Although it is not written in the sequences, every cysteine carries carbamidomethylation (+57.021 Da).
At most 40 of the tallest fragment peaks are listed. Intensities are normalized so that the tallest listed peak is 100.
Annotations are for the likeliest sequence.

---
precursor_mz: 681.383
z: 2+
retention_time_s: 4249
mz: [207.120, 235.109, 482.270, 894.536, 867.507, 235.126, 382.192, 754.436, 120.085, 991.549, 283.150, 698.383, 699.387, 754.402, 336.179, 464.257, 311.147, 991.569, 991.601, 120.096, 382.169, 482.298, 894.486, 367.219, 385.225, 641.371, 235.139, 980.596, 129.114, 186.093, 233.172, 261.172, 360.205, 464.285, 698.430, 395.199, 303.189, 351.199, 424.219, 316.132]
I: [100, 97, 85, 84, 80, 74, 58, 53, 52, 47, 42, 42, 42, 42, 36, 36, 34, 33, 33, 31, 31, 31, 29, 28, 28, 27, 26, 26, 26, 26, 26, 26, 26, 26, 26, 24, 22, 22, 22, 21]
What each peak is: 385.225 is y3, 482.270 is y4, 867.507 is y8, 980.596 is y9, 235.109 is b2, 382.169 is b3, 464.257 is y4-18
Peptide call: AYFLISGKPHTK (prob. 0.90)
Formula: C65H100N16O16 | Monoisotopic mass: 1360.7503 Da | Neutral mass: 1360.751 Da | Order not shown by the fragments: A1-Y2, I5-K8, H10-K12

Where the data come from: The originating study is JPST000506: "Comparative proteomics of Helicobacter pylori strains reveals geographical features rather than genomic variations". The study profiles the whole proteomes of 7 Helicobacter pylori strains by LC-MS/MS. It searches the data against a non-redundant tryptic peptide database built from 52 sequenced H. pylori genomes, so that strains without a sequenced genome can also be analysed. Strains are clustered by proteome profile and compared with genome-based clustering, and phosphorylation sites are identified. Sample details: organism: Helicobacter pylori. The sample was digested using trypsin.